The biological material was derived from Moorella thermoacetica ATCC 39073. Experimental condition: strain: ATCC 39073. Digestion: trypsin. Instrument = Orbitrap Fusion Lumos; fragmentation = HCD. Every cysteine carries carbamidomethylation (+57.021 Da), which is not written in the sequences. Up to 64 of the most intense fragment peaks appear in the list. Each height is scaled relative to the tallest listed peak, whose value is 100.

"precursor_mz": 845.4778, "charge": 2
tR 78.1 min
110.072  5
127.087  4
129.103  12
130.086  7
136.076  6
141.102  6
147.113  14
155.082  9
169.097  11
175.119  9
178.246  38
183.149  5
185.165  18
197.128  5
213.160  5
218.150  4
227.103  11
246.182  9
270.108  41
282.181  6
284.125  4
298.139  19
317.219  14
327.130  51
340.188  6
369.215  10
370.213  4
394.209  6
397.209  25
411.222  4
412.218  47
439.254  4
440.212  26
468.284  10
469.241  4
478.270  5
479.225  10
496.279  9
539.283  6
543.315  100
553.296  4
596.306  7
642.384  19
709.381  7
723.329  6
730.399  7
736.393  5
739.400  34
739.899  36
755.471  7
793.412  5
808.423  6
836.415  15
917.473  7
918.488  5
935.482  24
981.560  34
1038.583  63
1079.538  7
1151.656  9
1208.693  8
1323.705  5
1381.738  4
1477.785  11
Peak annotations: y1 +K = 147.113; y2 +V = 246.182; y3 +A = 317.219; y5 +PE = 543.315; y6 +V = 642.384; y7 +I = 755.471; y9 +PE = 981.560; y10 +G = 1038.583; y11 +I = 1151.656; y12 +G = 1208.693; y13 +D = 1323.705; y15 +PG = 1477.785; y15^2+ = 739.400; b2 +VL = 213.160; b6 = 539.283; b8 +IG = 709.381; b10 +PE = 935.482; y1-H2O = 129.103; y1-NH3 = 130.086; y15-H2O^2+ = 730.399; b10-H2O = 917.473; a2 = 185.165; internal-PG-CO = 127.087; internal-PG = 155.082; internal-VP = 197.128; internal-PE = 227.103; internal-PGD = 270.108; internal-GPE = 284.125; internal-PEA = 298.139; internal-PGDG = 327.130; internal-PEI = 340.188; internal-IGPE = 397.209; internal-PEIV = 439.254; internal-PGDGI = 440.212; y15^2+ iso1 = 739.899
Ranking:
#1 VLPGDGIGPEIVPEAVK (almost certain, 99%)
PTMs: none | Formula: C77H128N18O24 | Theoretical neutral mass: 1688.9349 Da | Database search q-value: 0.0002 | Order not shown by the fragments: V1-L2, P3-G4, P9-E10, P13-E14